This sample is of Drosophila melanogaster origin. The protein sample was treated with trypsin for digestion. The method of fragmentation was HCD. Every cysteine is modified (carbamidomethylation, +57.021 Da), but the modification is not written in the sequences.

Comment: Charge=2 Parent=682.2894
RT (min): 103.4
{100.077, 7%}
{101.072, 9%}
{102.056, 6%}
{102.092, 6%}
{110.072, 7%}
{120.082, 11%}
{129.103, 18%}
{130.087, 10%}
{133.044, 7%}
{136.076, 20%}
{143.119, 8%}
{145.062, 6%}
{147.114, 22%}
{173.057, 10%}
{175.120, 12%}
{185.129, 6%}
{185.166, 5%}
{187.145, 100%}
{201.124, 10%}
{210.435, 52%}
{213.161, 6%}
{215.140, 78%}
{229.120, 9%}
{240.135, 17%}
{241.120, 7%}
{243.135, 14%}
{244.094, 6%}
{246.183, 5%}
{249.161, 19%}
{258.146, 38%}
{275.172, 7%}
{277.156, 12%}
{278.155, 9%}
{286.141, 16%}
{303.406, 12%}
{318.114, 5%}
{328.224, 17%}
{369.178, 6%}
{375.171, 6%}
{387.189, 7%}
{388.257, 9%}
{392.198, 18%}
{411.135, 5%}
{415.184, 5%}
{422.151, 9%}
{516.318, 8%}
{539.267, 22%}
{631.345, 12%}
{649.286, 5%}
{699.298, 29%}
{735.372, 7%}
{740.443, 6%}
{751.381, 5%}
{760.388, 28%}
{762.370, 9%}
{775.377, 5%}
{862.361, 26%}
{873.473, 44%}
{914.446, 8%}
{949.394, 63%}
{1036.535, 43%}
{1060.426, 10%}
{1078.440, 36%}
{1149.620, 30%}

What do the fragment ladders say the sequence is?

The precursor at m/z 682.2894 with charge 2+ has a neutral mass of 1362.564 Da.

Start at 19.018 (water plus a proton) and follow the y series from the C-terminus:
y1 147.114: +128.096 = K
y2 278.155: +131.041 = M
y3 392.198: +114.043 = N
y4 539.267: +147.069 = F
y5 699.298: +160.031 = C(+57.02)
y6 862.361: +163.063 = Y
y7 949.394: +87.033 = S
y8 1078.440: +129.046 = E
From the final y ion to the full peptide (MH+): 285.13 = possibly E + R, or V + W (order not shown)

b series (read from the N-terminus; start 1.007, a proton):
b2 173.057: +172.050 = possibly D + G (order not shown)
b3 286.141: +113.084 = L/I
b4 415.184: +129.043 = E

The steps fix [172.050]LESYCFNMK, where a mass stands for residues that they leave open. Leu and Ile weigh the same, so both are written L.

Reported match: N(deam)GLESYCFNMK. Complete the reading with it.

172.050: N(deam)G, 172.048 by calculation
Calculated mass 1362.558 Da; observed 1362.564 Da.

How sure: 0.98
Interpreted peaks:
m/z 102.06: immonium E
m/z 120.08: immonium F
m/z 129.10: y1-H2O
m/z 130.09: y1-NH3
m/z 133.04: immonium C(cam)
m/z 136.08: immonium Y
m/z 145.06: a2
m/z 147.11: y1
m/z 173.06: b2
m/z 258.15: a3
m/z 278.16: y2
m/z 286.14: b3
m/z 375.17: y3-NH3
m/z 387.19: a4
m/z 392.20: y3
m/z 411.14: int SYC
m/z 415.18: b4
m/z 422.15: int CFN
m/z 539.27: y4
m/z 699.30: y5
m/z 862.36: y6
m/z 949.39: y7
m/z 1060.43: y8-H2O
m/z 1078.44: y8